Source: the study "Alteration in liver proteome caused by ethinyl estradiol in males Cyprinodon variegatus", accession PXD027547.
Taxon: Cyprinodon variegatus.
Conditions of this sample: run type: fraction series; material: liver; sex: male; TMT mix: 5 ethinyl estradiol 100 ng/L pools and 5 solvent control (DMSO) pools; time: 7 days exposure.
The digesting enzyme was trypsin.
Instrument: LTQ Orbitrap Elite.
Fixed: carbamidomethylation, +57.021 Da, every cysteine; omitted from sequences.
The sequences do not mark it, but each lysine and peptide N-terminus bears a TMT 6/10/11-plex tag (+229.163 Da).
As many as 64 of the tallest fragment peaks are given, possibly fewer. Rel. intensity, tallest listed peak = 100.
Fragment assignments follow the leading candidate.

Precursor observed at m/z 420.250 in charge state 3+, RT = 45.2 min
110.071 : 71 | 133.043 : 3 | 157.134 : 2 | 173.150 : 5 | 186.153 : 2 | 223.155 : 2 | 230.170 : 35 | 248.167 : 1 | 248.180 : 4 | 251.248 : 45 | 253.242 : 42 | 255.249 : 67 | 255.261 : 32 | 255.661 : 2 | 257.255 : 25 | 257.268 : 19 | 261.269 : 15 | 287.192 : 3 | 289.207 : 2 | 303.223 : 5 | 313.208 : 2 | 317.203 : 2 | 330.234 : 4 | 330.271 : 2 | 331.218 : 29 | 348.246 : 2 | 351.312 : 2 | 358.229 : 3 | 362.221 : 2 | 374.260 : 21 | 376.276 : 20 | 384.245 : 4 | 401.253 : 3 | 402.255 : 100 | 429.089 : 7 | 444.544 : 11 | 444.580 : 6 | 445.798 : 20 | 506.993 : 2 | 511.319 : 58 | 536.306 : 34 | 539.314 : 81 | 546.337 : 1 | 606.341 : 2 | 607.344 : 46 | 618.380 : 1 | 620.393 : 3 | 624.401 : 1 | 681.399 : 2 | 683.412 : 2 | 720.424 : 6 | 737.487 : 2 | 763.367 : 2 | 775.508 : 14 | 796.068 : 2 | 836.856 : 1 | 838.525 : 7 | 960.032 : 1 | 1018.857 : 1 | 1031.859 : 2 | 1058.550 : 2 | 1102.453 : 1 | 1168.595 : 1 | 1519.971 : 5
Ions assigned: y1 +K (376.276) | y2 +C (536.306) | y3 +A (607.344) | y4 +I (720.424) | b1 +T (331.218) | b2 +A (402.255) | b3 +H (539.314) | b5++ +IA (362.221) | b2-H2O (384.245) | a1 (303.223) | a2 (374.260) | a3 (511.319) | imm. H (110.071) | imm. C(cam) (133.043) | whole tag (230.170)
Leading candidate: TAHIACK
Chance of being right: 0.99
Could also be: nothing close
Calculated mass: 1257.7269 Da
Bonds covered: 6 of 6
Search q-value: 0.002
Observed mass: 1257.728 Da